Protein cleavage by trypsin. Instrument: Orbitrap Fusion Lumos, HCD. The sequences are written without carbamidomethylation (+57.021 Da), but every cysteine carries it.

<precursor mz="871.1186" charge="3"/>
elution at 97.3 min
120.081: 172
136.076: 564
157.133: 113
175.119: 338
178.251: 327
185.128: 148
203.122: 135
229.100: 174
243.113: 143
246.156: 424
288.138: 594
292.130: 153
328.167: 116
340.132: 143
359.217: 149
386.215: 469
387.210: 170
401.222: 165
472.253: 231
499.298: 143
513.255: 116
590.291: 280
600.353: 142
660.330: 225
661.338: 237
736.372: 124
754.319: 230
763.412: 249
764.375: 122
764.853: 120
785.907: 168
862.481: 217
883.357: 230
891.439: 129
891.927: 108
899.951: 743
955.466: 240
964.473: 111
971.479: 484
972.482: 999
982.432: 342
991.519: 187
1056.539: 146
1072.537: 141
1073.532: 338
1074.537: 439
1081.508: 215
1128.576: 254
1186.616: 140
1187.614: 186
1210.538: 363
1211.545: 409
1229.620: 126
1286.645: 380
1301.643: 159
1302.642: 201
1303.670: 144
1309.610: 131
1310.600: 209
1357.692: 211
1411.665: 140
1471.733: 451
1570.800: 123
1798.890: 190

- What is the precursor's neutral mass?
  The calculation (m/z − 1.00728) × 3 returns 2610.334 Da.

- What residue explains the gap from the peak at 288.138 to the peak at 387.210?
  It works out to 99.072, which fits valine (V) (residue mass 99.068).

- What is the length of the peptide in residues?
  It contains 24 residues.

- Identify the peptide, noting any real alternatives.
  VGMVLAIEPMVNAGTHEVYTLPNR
Confidence: 99%

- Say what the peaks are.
  m/z 175.119: y(1) +R
m/z 386.215: y(3) +PN
m/z 499.298: y(4) +L
m/z 600.353: y(5) +T
m/z 763.412: y(6) +Y
m/z 862.481: y(7) +V
m/z 991.519: y(8) +E
m/z 1128.576: y(9) +H
m/z 1229.620: y(10) +T
m/z 1286.645: y(11) +G
m/z 1357.692: y(12) +A
m/z 1471.733: y(13) +N
m/z 736.372: y(13)²⁺
m/z 1570.800: y(14) +V
m/z 785.907: y(14)²⁺
m/z 1798.890: y(16) +PM
m/z 899.951: y(16)²⁺
m/z 964.473: y(17)²⁺ +E
m/z 1056.539: y(19)²⁺ +AI
m/z 288.138: b(3) +VGM
m/z 387.210: b(4) +V
m/z 891.439: y(16)-NH3²⁺
m/z 955.466: y(17)-H2O²⁺
m/z 157.133: internal LA-CO
m/z 185.128: internal LA
m/z 229.100: internal PM
m/z 401.222: internal GMVL
m/z 136.076: imm(Y)
Probably co-isolated: AGYFDLTPVDLGEDAR, charge 2, m/z 869.92; its peaks: y(2) 246.156, b(3) 292.130, y(6) 660.330, y(9) 971.479, y(10) 1072.537